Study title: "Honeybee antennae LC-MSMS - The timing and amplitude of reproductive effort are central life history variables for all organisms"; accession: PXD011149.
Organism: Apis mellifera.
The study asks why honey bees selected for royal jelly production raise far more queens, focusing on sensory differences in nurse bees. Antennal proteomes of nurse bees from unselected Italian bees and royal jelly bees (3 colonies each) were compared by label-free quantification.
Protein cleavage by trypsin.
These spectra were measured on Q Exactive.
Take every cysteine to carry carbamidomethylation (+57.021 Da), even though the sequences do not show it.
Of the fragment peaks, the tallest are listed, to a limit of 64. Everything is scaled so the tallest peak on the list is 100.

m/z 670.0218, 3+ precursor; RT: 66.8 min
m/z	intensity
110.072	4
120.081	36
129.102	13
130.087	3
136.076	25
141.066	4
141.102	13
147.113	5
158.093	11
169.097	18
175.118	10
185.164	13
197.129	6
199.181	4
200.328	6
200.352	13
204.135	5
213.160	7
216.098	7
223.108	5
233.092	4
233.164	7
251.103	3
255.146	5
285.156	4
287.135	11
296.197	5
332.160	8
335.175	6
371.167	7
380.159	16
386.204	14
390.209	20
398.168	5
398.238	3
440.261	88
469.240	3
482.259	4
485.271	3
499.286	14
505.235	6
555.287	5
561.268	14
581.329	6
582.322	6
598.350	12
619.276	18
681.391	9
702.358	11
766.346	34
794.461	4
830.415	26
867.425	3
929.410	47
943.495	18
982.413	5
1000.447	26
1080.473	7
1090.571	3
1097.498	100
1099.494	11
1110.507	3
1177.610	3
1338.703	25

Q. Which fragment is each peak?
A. 175.118 y(1) +R, 390.209 y(3) +SQ, 505.235 y(4) +D, 619.276 y(5) +N, 766.346 y(6) +F, 929.410 y(7) +Y, 1000.447 y(8) +A, 1097.498 y(9) +P, 213.160 b(2) +IV, 499.286 b(5) +TNA, 598.350 b(6) +V, 158.093 y(1)-17, 1080.473 y(9)-17, 296.197 b(3)-18, 482.259 b(5)-17, 581.329 b(6)-17, 185.164 a(2), 141.102 int(PA-28), 169.097 int(PA), 197.129 int(VP), 216.098 int(TN), 285.156 int(NAV), 287.135 int(TNA), 332.160 int(PAY), 386.204 int(VTNA), 398.238 int(NAVI), 120.081 Imm-F, 136.076 Imm-Y

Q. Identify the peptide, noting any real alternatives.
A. IVTNAVITVPAYFNDSQR - secure